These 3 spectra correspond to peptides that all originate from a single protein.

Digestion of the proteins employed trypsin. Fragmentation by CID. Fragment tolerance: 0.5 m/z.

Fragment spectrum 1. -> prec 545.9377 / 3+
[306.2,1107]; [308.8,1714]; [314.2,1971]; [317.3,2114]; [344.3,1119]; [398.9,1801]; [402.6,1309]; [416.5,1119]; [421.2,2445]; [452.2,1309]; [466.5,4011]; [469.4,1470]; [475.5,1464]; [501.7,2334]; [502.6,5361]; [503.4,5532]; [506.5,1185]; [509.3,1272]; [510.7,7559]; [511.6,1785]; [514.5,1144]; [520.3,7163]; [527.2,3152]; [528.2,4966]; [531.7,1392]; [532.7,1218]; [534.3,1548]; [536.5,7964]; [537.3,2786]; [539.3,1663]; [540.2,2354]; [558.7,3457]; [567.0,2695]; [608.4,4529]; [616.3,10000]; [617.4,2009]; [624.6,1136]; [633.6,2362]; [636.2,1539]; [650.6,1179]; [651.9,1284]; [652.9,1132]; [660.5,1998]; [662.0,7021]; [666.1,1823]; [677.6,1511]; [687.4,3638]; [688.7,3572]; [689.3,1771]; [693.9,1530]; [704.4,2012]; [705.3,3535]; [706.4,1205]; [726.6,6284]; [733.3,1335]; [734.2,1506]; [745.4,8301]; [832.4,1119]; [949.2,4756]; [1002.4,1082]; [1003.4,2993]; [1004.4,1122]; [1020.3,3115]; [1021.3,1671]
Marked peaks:
* 503.4 = y5
* 616.3 = y6 +L
* 308.8 = y6 2+
* 687.4 = y7 +A
* 344.3 = y7 2+
* 466.5 = y9 2+ +DE
* 531.7 = y10 2+ +M
* 662.0 = y12 2+ +PY
* 726.6 = y13 2+ +E
* 314.2 = b3 +ALE
* 705.3 = b6 +PYM
* 949.2 = b8 +DE
* 1020.3 = b9 +A
* 510.7 = b9 2+
* 660.5 = b12 2+ +LDA
* 688.7 = b13 2+ +G
* 745.4 = b14 2+ +I
* 1002.4 = b9-H2O
* 540.2 = precursor-H2O 3+
* 617.4 = y6 isotope
* 706.4 = b6 isotope
* 1021.3 = b9 isotope
What it could be:
* ALEPYMDEALDAGIK (prob. 99%)

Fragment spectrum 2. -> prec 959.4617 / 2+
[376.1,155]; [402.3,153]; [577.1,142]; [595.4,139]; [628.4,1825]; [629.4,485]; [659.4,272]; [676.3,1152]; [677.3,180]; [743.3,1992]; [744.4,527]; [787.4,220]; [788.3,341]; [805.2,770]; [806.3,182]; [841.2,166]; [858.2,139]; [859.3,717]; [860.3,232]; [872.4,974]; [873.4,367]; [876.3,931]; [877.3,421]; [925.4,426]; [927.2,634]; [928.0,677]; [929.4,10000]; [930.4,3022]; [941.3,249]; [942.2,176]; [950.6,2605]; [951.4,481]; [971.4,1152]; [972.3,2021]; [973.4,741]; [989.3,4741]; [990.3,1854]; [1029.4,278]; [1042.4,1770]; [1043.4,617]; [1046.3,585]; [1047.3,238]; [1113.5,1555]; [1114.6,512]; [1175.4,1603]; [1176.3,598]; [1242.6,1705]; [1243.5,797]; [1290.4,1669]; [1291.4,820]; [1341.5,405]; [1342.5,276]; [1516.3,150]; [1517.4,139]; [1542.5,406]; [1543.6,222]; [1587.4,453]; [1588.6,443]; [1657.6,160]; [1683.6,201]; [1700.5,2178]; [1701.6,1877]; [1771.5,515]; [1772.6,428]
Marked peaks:
* 402.3 = y4
* 628.4 = y6 +PE
* 743.3 = y7 +D
* 872.4 = y8 +E
* 929.4 = y9 +G
* 1042.4 = y10 +I
* 1113.5 = y11 +A
* 1242.6 = y12 +E
* 1341.5 = y13 +V
* 1542.5 = y15 +SN
* 376.1 = b3 +M[Oxidation]LD
* 577.1 = b5 +SN
* 676.3 = b6 +V
* 805.2 = b7 +E
* 876.3 = b8 +A
* 989.3 = b9 +I
* 1046.3 = b10 +G
* 1175.4 = b11 +E
* 1290.4 = b12 +D
* 1587.4 = b15 +PEA
* 1700.5 = b16 +I
* 659.4 = b6-NH3
* 787.4 = b7-H2O
* 788.3 = b7-NH3
* 859.3 = b8-NH3
* 971.4 = b9-H2O
* 972.3 = b9-NH3
* 1029.4 = b10-NH3
* 1683.6 = b16-NH3
* 950.6 = precursor-H2O 2+
* 629.4 = y6 isotope
* 677.3 = b6 isotope
* 744.4 = y7 isotope
* 806.3 = b7 isotope
* 860.3 = b8-NH3 isotope
* 873.4 = y8 isotope
* 877.3 = b8 isotope
* 930.4 = y9 isotope
* 973.4 = b9-NH3 isotope
* 990.3 = b9 isotope
* 1043.4 = y10 isotope
* 1047.3 = b10 isotope
* 1114.6 = y11 isotope
* 1176.3 = b11 isotope
* 1243.5 = y12 isotope
* 1291.4 = b12 isotope
* 1342.5 = y13 isotope
* 1543.6 = y15 isotope
* 1588.6 = b15 isotope
* 1701.6 = b16 isotope
What it could be:
* M[Oxidation]LDSNVEAIGEDPEAIAK (prob. 99%)

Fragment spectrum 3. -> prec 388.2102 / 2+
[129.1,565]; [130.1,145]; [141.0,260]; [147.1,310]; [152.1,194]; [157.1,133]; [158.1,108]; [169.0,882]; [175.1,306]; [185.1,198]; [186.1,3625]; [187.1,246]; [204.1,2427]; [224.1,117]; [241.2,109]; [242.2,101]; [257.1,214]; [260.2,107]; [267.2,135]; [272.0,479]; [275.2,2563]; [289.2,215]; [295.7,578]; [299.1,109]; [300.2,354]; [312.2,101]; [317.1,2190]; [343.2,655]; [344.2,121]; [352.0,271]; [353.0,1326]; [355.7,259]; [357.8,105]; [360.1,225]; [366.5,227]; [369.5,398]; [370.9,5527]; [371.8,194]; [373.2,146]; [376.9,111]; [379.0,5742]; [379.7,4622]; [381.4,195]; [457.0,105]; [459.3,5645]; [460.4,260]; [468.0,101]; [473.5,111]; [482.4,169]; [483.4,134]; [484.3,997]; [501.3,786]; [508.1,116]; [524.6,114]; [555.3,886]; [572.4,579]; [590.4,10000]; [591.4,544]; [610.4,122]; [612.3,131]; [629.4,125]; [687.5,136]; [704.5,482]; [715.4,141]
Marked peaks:
* 147.1 = y1 +K
* 204.1 = y2 +G
* 275.2 = y3 +A
* 459.3 = y5 +AL
* 590.4 = y6 +M
* 295.7 = y6 2+
* 704.5 = y7 +N
* 353.0 = y7 2+
* 186.1 = b2 +AN
* 317.1 = b3 +M
* 501.3 = b5 +AL
* 129.1 = y1-H2O
* 169.0 = b2-NH3
* 300.2 = b3-NH3
* 484.3 = b5-NH3
* 555.3 = b6-NH3
* 289.2 = a3
* 379.0 = precursor-H2O 2+
* 460.4 = y5 isotope
* 591.4 = y6 isotope
What it could be:
* ANMALAGK (prob. 99%)

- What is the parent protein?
  Putative aldouronate transport system substrate-binding protein (SAMN02745229_03502, A0A1M6DBY3, Butyrivibrio fibrisolvens).

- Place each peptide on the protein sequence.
  ANMALAGK (110-117), MLDSNVEAIGEDPEAIAK (189-206), ALEPYMDEALDAGIK (220-234).

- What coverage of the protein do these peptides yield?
  41 of its 528 residues (8%).